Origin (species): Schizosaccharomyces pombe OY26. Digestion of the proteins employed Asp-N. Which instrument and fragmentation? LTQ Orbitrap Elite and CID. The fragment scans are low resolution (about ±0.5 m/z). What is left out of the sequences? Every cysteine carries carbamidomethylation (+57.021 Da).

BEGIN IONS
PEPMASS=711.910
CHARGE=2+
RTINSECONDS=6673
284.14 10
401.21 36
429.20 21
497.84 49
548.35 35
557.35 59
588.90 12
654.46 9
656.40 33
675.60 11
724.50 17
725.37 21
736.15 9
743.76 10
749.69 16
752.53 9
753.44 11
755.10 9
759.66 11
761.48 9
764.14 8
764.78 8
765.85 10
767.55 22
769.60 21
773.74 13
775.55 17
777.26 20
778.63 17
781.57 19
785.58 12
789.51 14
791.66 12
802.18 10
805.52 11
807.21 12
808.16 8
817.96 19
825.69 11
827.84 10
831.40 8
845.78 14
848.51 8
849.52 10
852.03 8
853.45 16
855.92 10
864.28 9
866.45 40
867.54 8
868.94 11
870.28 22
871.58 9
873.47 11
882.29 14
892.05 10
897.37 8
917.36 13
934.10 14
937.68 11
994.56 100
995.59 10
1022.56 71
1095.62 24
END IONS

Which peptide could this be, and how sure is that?
DIVTPQIVRPWV
P(correct): 0.99

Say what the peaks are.
mz,ion
401.21,y3
429.20,b4
497.84,y8(2+)
548.35,y9(2+)
557.35,y4
654.46,y11(2+) or b6
656.40,y5
767.55,b7
769.60,y6
848.51,b8-18
866.45,b8
867.54,b8 isotope
994.56,y8
995.59,y8 isotope
1022.56,b9
1095.62,y9

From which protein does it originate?
Putative glutathione S-transferase C460.02c (SPBC460.02c, B5BP46), residues 106 to 117.

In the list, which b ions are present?
b4, b7, b8 and b9.

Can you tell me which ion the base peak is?
The annotation at m/z 994.56 is y8, which stands for the last 8 residues (PQIVRPWV), charge 1+.